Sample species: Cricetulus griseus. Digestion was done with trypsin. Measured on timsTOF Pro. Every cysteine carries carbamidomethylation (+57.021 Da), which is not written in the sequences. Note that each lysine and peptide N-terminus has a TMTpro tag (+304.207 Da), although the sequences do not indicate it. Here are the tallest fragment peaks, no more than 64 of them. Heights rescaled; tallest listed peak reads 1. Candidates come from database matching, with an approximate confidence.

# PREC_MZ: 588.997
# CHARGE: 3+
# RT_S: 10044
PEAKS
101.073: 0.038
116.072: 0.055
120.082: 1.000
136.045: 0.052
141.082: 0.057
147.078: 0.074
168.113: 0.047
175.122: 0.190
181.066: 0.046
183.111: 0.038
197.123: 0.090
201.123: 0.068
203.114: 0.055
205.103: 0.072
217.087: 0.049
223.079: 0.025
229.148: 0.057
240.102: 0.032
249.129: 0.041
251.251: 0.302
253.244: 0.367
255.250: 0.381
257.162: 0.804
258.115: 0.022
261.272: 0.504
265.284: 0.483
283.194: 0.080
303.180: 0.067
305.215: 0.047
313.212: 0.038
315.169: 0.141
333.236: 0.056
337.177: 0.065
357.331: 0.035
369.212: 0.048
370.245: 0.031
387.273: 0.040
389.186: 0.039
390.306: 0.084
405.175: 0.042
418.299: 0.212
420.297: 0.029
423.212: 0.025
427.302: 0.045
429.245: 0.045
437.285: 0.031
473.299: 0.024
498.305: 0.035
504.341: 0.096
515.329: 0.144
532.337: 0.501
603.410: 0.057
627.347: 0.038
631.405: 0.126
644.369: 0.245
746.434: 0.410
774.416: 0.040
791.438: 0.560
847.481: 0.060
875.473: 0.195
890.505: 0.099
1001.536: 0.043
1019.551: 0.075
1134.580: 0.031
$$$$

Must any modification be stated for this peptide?
Negative.

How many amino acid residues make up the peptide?
It has 12 residues.

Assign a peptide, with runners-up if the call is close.
#1 LNVDEVFEQLVR - 99%

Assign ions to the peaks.
imm F at 120.082 | y1 at 175.122 | y2-17 at 257.162 | cleaved tag at 305.215 | y3-17 at 370.245 | y3 at 387.273 | a1 at 390.306 | internal FEQ at 405.175 | b1 at 418.299 | y4-17 at 498.305 | a2 at 504.341 | y4 at 515.329 | b2 at 532.337 | a3 at 603.410 | y5-17 at 627.347 | b3 at 631.405 | y5 at 644.369 | b4 at 746.434 | y6-17 at 774.416 | y6 at 791.438 | a5 at 847.481 | b5 at 875.473 | y7 at 890.505 | y8-18 at 1001.536 | y8 at 1019.551 | y9 at 1134.580

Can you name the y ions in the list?
y1, y3, y4, y5, y6, y7, y8 and y9.

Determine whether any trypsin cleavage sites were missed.
No, none.